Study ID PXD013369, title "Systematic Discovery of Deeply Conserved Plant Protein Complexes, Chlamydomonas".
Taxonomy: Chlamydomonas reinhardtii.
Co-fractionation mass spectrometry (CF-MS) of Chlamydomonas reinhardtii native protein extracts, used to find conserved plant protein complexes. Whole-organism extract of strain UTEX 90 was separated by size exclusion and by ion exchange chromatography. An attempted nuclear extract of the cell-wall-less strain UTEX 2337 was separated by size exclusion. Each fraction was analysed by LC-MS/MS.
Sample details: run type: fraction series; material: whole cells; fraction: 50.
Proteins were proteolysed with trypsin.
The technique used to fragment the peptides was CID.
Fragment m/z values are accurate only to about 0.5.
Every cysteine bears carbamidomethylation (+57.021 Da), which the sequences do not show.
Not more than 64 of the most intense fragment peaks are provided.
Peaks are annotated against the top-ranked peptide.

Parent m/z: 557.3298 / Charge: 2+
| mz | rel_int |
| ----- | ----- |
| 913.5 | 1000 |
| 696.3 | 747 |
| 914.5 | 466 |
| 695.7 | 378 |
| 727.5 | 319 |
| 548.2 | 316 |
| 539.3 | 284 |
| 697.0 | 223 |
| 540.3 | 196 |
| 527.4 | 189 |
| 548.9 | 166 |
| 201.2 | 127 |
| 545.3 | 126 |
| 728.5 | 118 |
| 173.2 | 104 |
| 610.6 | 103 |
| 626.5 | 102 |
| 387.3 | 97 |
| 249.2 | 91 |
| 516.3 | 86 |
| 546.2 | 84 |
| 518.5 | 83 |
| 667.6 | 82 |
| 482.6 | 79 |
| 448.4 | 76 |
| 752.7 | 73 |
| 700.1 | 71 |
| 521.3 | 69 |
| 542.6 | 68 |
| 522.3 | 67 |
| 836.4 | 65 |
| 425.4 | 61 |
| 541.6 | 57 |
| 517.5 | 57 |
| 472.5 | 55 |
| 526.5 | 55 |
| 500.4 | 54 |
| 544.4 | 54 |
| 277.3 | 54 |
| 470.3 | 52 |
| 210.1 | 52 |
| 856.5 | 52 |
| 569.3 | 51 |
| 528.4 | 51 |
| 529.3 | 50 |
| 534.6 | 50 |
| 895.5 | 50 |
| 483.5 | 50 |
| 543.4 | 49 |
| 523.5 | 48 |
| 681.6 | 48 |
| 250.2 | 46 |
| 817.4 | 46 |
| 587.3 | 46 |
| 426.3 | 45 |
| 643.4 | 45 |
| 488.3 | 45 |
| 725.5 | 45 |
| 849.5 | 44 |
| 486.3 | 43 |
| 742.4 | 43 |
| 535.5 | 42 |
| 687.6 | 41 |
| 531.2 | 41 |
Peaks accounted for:
ion	m/z
y(5)	527.4
y(6) +V	626.5
y(7) +T	727.5
y(8) +E	856.5
y(9) +G	913.5
b(2) +TV	201.2
b(4) +GE	387.3
b(5) +T	488.3
b(6) +V	587.3
y(9)-H2O	895.5
b(5)-H2O	470.3
b(6)-H2O	569.3
a(2)	173.2
precursor-H2O++	548.2
y(5) iso1	528.4
y(7) iso1	728.5
y(9) iso1	914.5
Best candidate: TVGETVPAVLK (99%)
Modifications: none
Formula: C50H88N12O16
Precursor error: +0.8 ppm
Intensity explained: 41%
Bonds covered: 5 of 10
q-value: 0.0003
Protein match: Prefoldin subunit 2 (CHLRE_07g342250v5, A0A2K3DKL0)
Position in protein: 67-77
Measured neutral mass: 1112.645 Da
Residues whose order the peaks leave open: T1-V2, P7-K11